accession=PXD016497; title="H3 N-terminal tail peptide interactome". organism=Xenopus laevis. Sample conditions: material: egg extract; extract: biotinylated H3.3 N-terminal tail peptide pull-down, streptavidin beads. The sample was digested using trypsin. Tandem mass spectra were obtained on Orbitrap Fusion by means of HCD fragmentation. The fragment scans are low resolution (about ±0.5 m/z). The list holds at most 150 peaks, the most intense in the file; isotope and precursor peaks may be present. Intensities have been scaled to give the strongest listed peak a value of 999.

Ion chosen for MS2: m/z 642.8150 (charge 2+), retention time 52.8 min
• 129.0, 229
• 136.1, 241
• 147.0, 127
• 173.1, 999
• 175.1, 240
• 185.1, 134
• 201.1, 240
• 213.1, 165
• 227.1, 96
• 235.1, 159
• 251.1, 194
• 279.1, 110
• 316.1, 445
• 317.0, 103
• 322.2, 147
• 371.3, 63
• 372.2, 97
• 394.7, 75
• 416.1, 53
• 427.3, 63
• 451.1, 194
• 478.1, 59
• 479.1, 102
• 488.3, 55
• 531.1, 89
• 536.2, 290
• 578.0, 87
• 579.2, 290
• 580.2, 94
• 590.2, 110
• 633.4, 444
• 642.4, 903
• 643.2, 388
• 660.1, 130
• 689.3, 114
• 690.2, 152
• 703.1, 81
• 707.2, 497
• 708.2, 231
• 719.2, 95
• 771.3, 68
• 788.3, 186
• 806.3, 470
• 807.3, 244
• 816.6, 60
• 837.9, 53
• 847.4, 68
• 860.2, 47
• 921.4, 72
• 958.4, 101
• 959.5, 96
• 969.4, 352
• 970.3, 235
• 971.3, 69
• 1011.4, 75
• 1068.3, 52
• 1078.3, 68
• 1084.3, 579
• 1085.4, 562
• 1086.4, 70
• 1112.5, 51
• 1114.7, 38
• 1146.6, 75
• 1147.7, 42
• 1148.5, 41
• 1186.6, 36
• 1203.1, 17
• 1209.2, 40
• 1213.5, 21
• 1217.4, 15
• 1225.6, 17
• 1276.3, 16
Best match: SLDYVQQEFR [very strong, 99%]
Modifications: none; Matched intensity: 54%; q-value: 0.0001; From protein: Tetraspanin (cd63l.L, A0JPH8); Position in protein: 138-147; Taxon: Xenopus laevis; Precursor neutral mass: 1283.615 Da
Peak labels:
immonium Y 136.1
a2 173.1
y1 175.1
b2 201.1
b3 316.1
y2 322.2
y6-H2O²⁺ 394.7
y3 451.1
b4 479.1
b5 578.0
y4 579.2
y4 isotope 580.2
parent-H2O²⁺ 633.4
b6-NH3 or y5-H2O 689.3
y5-NH3 690.2
y5 707.2
y5 isotope 708.2
y6-H2O 788.3
y6 806.3
y6 isotope 807.3
y7 969.4
y7 isotope 970.3
y8 1084.3